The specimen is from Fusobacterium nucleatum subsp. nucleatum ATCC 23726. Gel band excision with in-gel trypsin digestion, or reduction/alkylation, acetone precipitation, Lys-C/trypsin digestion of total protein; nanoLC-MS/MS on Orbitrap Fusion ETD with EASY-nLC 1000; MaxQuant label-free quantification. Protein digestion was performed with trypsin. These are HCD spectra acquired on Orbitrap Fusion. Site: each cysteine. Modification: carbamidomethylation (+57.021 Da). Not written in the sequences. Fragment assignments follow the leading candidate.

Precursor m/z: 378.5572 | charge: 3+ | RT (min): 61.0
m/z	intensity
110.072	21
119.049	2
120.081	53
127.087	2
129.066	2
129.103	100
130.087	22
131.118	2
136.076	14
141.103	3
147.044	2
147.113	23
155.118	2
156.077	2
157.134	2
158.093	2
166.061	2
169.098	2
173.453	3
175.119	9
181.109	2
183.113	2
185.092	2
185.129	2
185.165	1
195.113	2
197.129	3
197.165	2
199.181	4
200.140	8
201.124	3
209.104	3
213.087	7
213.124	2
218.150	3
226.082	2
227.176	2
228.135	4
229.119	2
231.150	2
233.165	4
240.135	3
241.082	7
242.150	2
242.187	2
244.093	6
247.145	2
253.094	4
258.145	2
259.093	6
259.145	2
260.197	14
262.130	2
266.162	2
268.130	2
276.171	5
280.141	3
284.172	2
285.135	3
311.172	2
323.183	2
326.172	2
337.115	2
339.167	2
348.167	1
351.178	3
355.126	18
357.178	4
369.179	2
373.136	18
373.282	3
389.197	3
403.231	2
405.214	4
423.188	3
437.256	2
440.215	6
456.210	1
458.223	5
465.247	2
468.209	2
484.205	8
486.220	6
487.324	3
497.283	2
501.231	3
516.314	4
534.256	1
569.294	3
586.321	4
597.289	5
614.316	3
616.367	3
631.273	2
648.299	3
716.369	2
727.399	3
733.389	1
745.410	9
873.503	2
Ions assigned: immonium F = 120.081; y1-H2O = 129.103; y1-NH3 = 130.087; y1 = 147.113; a2 = 233.165; y2-H2O = 242.187; y2 = 260.197; internal ENI-H2O = 339.167; internal EEN-H2O = 355.126; internal ENI = 357.178; internal EEN = 373.136; y3 = 373.282; internal FKE = 405.214; y7++ = 437.256; internal EENI = 486.220; y4 = 487.324; internal KEEN = 501.231; internal FKEE = 534.256; y5 = 616.367; y6-H2O = 727.399; y6 = 745.410; y7 = 873.503
Assignment: IFKEENILK [high]
Modified residues: none
Calculated monoisotopic mass: 1132.6492 Da
Error: +0.5 ppm